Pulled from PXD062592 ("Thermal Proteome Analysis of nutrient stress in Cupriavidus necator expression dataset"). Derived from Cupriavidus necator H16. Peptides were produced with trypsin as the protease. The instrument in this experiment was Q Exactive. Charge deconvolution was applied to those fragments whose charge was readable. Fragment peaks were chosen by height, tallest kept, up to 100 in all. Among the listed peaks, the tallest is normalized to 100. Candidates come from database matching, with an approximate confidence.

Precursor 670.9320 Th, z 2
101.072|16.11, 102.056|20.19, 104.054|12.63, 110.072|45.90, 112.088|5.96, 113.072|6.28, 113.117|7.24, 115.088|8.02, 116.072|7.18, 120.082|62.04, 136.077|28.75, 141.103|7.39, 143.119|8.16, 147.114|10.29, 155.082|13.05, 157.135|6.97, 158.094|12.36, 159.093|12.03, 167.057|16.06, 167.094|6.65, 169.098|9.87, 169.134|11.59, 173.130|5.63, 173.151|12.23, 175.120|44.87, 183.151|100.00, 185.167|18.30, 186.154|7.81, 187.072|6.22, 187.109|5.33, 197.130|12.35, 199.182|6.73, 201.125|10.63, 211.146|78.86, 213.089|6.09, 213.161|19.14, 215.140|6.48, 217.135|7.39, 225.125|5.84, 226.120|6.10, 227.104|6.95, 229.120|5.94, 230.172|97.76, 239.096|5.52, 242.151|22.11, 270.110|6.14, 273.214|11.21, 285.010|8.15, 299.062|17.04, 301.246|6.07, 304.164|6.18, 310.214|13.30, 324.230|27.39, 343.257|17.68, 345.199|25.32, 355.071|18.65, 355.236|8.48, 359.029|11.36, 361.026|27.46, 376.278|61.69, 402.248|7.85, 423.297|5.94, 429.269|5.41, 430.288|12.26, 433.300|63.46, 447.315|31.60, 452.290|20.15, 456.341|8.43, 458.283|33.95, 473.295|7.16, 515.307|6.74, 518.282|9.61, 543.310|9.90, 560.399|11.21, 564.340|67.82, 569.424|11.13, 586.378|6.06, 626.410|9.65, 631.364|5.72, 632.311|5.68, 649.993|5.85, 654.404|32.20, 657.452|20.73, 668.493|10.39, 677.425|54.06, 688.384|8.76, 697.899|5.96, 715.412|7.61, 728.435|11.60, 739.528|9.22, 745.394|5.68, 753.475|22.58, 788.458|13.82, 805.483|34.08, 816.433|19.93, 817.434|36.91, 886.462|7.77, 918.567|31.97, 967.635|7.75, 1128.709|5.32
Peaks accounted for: 376.28 [y(1)], 433.30 [y(2)], 564.34 [y(3)], 677.43 [y(4)], 805.48 [y(5)], 918.57 [y(6)], 1128.71 [y(8)], 213.16 [b(2)], 310.21 [b(3)], 423.30 [b(4)], 788.46 [y(5)-NH3], 185.17 [a(2)], 324.23 [int LPI], 355.24 [int ILQ], 452.29 [int PILQ], 101.07 [Q immonium], 104.05 [M immonium], 230.17 [tag ion]
Call: VLPILQLMGK[TMT6plex] (99%)
Calculated monoisotopic mass: 1339.8464 Da | Bond coverage: 8 of 9 | From protein: 2-hydroxy-3-oxopropionate reductase (H16_B0941, Q0K2P2) | Protein's organism: Cupriavidus necator | Measured neutral mass: 1339.849 Da